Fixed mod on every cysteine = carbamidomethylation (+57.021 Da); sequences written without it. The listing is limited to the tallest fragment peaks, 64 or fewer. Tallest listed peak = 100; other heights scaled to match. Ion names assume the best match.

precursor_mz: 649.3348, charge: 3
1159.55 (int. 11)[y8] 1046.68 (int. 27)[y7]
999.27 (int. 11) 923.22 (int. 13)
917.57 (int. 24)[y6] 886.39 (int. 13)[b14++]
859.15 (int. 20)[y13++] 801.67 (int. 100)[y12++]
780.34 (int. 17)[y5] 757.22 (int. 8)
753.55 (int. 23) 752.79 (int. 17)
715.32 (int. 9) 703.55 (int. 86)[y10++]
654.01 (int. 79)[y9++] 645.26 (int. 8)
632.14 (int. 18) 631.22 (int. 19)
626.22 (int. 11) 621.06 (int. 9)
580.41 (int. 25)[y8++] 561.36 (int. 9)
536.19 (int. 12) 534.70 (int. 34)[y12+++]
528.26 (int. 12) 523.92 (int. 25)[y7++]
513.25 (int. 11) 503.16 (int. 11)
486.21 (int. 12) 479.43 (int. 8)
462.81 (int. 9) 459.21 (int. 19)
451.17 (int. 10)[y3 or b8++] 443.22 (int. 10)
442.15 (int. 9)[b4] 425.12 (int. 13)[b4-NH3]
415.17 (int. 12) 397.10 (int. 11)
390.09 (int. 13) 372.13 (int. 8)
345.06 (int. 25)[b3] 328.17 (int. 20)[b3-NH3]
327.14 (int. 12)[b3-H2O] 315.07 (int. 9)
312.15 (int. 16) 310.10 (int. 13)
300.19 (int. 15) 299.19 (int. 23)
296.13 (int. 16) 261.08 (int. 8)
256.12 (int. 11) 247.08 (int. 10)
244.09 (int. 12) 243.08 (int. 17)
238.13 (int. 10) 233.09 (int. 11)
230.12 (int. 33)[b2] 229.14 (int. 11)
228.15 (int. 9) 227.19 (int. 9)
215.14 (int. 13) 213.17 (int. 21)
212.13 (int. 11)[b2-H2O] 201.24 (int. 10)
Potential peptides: {"DNDPVVFLEHMK[Butyryl]LYR": "65%"}
Neutral mass: 1944.983 Da

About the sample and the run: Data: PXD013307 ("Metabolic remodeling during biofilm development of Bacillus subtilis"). Sample from Bacillus subtilis subsp. subtilis NCIB 3610 = ATCC 6051 = DSM 10. Sample details: strain: NCIB 3610; material: pellicle biofilm cells; time: 28 h. Peptides were produced with trypsin as the protease. The experiment used HCD for fragmentation. Fragment m/z values are accurate only to about 0.5.